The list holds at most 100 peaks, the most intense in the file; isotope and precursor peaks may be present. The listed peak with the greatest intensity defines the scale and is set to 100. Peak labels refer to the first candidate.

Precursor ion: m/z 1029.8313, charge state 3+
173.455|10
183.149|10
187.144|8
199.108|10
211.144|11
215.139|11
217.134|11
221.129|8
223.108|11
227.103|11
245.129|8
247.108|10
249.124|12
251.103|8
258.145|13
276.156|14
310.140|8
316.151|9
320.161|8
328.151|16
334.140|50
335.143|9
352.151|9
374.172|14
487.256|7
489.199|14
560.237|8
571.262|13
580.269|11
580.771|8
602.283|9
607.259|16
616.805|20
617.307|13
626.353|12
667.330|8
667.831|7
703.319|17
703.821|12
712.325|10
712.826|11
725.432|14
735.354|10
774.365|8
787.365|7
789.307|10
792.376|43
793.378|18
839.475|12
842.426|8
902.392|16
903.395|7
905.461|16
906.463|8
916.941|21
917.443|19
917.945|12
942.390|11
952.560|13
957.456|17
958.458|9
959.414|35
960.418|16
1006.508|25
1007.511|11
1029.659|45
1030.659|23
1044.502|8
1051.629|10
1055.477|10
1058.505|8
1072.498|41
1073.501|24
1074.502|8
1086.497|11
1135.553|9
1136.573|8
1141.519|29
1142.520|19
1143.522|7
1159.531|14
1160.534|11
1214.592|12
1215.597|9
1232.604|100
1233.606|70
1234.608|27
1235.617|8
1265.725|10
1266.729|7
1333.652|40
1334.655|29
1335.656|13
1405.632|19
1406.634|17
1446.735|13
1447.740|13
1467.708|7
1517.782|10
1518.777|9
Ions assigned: 276.156 (y2 +EK), 607.259 (y5 +TDD), 735.354 (y6 +K), 792.376 (y7 +G), 905.461 (y8 +L), 1006.508 (y9 +T), 1135.553 (y10 +E), 1232.604 (y11 +P), 616.805 (y11²⁺), 1333.652 (y12 +T), 667.330 (y12²⁺), 1446.735 (y13 +I), 1517.782 (y14 +A), 211.144 (b2 +LP), 487.256 (b4 +FE), 602.283 (b5 +D), 787.365 (b7 +AN), 902.392 (b8 +D), 959.414 (b9 +G), 1072.498 (b10 +I), 1159.531 (b11 +S), 258.145 (y2-H2O), 774.365 (y7-H2O), 1214.592 (y11-H2O), 942.390 (b9-NH3), 1055.477 (b10-NH3), 1141.519 (b11-H2O), 1405.632 (b13-H2O), 183.149 (a2), 1044.502 (a10), 187.144 (int. IT-CO), 199.108 (int. TP), 215.139 (int. IT), 217.134 (int. PF-CO), 221.129 (int. TF-CO), 223.108 (int. SY-CO), 227.103 (int. PE), 245.129 (int. PF), 249.124 (int. TF), 251.103 (int. SY), 310.140 (int. TPE-H2O), 320.161 (int. TFA), 328.151 (int. TPE), 334.140 (int. SYT-H2O), 352.151 (int. SYT), 374.172 (int. PFE), 489.199 (int. PFED), 560.237 (int. PFEDA), 626.353 (int. PETLGK), 335.143 (int. SYT-H2O isotope), 617.307 (y11²⁺ isotope), 667.831 (y12²⁺ isotope), 793.378 (y7 isotope), 903.395 (b8 isotope), 906.463 (y8 isotope), 960.418 (b9 isotope), 1007.511 (y9 isotope), 1073.501 (b10 isotope), 1074.502 (b10 2nd isotope), 1142.520 (b11-H2O isotope), 1143.522 (b11-H2O 2nd isotope), 1160.534 (b11 isotope), 1215.597 (y11-H2O isotope), 1233.606 (y11 isotope), 1234.608 (y11 2nd isotope), 1235.617 (y11 3rd isotope), 1334.655 (y12 isotope), 1335.656 (y12 2nd isotope), 1406.634 (b13-H2O isotope), 1447.740 (y13 isotope), 1518.777 (y14 isotope)
Possible sequences:
1. LPFEDANDGISYTFAITPETLGKTDDEK - moderate
2. PLFEDANDGISYTFAITPETLGKTDDEK - very low
The peaks leave doubt about the order of one residue pair.

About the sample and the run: The sample was prepared from Fusobacterium nucleatum subsp. nucleatum ATCC 23726. Sample conditions: strain: ATCC 23726; material: cells; genome: NZ_CP028109.1. The digesting enzyme was trypsin. Recorded with HCD fragmentation (instrument: Orbitrap Fusion).